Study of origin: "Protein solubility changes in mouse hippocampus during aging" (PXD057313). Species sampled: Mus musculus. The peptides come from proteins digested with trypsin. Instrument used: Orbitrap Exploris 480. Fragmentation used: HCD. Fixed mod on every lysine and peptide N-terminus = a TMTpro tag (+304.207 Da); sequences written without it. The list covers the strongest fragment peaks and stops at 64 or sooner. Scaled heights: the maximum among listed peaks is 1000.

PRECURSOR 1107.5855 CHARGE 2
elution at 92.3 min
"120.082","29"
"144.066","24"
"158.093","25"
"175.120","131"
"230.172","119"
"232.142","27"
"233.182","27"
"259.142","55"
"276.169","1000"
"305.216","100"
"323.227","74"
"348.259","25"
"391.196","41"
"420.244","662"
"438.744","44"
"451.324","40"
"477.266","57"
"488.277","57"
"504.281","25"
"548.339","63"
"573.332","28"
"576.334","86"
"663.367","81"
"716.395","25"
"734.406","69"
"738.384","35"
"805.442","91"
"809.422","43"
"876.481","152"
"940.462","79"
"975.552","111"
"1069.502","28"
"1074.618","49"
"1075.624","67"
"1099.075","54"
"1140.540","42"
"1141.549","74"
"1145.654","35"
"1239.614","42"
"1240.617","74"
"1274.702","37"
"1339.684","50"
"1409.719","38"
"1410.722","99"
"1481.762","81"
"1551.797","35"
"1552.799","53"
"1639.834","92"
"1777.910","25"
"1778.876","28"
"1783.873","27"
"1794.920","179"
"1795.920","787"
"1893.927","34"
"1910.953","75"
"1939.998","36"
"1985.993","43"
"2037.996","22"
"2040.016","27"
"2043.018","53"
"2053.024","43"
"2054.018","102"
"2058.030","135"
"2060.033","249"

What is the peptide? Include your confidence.
DGVSAAAVVAEMASFLDTR (confidence 99%)

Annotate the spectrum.
120.082 F immonium | 158.093 y1-NH3 | 175.120 y1 | 259.142 y2-NH3 | 276.169 y2 | 305.216 intact tag | 391.196 y3 | 420.244 b1 | 477.266 b2 | 504.281 y4 | 548.339 a3 | 576.334 b3 | 663.367 b4 | 716.395 b5-H2O | 734.406 b5 | 738.384 y6 | 805.442 b6 | 809.422 y7 | 876.481 b7 | 940.462 y8 | 975.552 b8 | 1069.502 y9 | 1074.618 b9 | 1099.075 precursor-NH3 2+ | 1140.540 y10 | 1145.654 b10 | 1239.614 y11 | 1274.702 b11 | 1409.719 y13 | 1551.797 y15 | 1552.799 y15 isotope | 1794.920 y18

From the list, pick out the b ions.
b1, b2, b3, b4, b5, b6, b7, b8, b9, b10 and b11.

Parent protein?
Glucose 1,6-bisphosphate synthase (Pgm2l1, Q8CAA7), residues 448 to 466.

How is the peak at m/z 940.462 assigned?
The peak at m/z 940.462 is assigned to y8, which represents the last 8 residues (MASFLDTR), charge 1+.